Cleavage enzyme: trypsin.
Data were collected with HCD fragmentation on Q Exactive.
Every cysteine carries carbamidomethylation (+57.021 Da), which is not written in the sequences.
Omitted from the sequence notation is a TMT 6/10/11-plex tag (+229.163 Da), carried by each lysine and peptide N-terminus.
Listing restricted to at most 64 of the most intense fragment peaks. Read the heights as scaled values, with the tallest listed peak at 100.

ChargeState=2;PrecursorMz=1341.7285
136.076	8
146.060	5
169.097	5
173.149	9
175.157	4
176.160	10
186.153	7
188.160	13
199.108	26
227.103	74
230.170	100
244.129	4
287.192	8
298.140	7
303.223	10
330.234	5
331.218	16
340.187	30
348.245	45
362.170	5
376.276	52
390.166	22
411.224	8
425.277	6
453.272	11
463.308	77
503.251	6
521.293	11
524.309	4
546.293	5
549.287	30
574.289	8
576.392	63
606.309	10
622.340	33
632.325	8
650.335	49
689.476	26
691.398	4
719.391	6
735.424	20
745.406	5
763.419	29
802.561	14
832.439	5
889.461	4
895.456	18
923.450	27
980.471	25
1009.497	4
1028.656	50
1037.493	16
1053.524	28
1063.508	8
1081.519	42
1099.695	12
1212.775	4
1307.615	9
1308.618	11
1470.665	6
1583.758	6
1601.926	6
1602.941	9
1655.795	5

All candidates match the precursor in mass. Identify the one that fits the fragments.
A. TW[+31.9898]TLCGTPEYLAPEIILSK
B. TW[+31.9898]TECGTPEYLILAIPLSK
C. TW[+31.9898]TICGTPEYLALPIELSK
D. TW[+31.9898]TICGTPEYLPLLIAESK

Final answer: A, TW[+31.9898]TLCGTPEYLAPEIILSK.

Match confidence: highly likely, 90%
Interpreted peaks: y1 376.276 | y2 463.308 | y3 576.392 | y4 689.476 | y5 802.561 | y7 1028.656 | y8 1099.695 | y9 1212.775 | y12 1601.926 | b1 331.218 | b2 549.287 | b3 650.335 | b4 763.419 | b5 923.450 | b6 980.471 | b7 1081.519 | b9 1307.615 | b10 1470.665 | b11 1583.758 | b3-H2O 632.325 | b4-H2O 745.406 | b7-H2O 1063.508 | a1 303.223 | a2 521.293 | a3 622.340 | a4 735.424 | a5 895.456 | a7 1053.524 | int(AP) 169.097 | int(TP) 199.108 | int(PE) 227.103 | int(APE) 298.140 | int(PEI) 340.187 | int(PEY) 390.166 | int(LAPE) 411.224 | int(PEII) 453.272 | int(PEYL) 503.251 | int(PEYLA) 574.289 | immonium Y 136.076 | intact tag 230.170 | b9 M+1 1308.618 | y12 M+1 1602.941